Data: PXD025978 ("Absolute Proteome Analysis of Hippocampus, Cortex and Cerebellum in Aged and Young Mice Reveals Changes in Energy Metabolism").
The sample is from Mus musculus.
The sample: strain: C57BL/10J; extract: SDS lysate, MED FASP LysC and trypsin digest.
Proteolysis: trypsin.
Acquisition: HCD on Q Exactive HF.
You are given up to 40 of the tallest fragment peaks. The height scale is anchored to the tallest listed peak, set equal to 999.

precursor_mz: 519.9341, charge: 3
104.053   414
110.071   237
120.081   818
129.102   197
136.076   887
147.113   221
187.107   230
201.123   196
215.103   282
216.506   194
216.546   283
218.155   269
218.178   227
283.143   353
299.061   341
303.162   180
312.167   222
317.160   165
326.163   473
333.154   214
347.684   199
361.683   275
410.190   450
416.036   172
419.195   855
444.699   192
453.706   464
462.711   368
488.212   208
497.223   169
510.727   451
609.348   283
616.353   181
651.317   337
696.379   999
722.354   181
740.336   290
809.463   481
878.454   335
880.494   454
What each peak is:
ion	m/z
imm F	120.081
y1-H2O	129.102
imm Y	136.076
y1	147.113
a2	283.143
y5	616.353
y7	878.454
Match: YFQQIFDCPRLK (strong)
Molecular formula: C73H108N18O18S
Precursor error: -0.3 ppm
Share of listed intensity explained: 22%
Protein: SWI/SNF-related matrix-associated actin-dependent regulator of chromatin subfamily D member 3 (Smarcd3, Q6P9Z1)
Location: 310-321
Observed mass: 1556.780 Da
Order not fixed by the main ion series: Y1-I5, F6-D7, C8-L11